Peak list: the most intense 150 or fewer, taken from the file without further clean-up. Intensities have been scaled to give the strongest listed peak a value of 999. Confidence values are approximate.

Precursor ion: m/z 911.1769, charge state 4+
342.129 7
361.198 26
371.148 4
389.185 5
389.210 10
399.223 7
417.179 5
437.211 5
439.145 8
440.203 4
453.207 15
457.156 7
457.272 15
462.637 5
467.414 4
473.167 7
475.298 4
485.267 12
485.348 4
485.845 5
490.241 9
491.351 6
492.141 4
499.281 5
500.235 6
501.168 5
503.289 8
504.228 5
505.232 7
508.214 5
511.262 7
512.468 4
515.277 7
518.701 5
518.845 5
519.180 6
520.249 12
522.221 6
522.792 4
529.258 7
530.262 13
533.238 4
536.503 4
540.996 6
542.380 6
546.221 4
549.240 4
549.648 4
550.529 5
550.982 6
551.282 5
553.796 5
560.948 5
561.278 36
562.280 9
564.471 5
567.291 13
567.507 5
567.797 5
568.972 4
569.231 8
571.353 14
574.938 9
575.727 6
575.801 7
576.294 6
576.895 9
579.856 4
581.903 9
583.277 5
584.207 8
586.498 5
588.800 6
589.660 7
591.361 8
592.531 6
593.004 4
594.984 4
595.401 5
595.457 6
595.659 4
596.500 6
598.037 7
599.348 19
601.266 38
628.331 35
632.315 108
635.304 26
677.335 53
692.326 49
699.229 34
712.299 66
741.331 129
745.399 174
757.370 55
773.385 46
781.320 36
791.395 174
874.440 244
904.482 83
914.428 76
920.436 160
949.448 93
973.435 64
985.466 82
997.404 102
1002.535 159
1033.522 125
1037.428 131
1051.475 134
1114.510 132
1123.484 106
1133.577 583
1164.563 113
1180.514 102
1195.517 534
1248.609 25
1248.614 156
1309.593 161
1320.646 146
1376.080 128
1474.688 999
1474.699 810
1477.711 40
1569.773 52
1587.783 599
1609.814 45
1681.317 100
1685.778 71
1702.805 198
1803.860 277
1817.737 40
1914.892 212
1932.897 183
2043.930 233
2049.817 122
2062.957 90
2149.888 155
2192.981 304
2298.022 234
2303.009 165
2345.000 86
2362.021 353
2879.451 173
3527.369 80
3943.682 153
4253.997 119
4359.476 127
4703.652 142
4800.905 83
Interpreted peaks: int. PED = 342.129; y2 = 361.198; a4 = 389.185; int. DAVI = 399.223; b4 = 417.179; int. PEDM = 473.167; y3 = 490.241; int. YKDD = 522.221; b5 = 530.262; y4 = 561.278; y4 M+1 = 562.280; y9++ = 567.291; y9++ M+1 = 567.797; int. PEDMK = 601.266; y5 = 632.315; y6 = 745.399; y7 = 874.440; y8 = 1002.535; b9 = 1051.475; y9 = 1133.577; b10 = 1164.563; y10 = 1248.609; b12 = 1320.646; y12 = 1474.699; y13-H2O = 1569.773; y13 = 1587.783; y14-NH3 = 1685.778; y14 = 1702.805; y15 = 1803.860; y16-H2O = 1914.892; y16 = 1932.897; y17-H2O = 2043.930; y18 = 2192.981
Call: MDAVIYKDDLGVEMEETDIPEDMKELAAEWR
Probability: 0.99
PTMs: none
Elemental formula: C157H245N37O56S3
Monoisotopic mass: 3640.6623 Da
Matched intensity: 42%
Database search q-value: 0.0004
Taxon: Clostridioides difficile

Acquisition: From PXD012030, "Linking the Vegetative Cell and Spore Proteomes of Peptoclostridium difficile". The sample is from Clostridioides difficile 630. The sample: strain: 630; method: 15N metabolic labelling; ZIC-HILIC fractionation; nanoLC FT-ICR MS/MS. Cleaved with trypsin.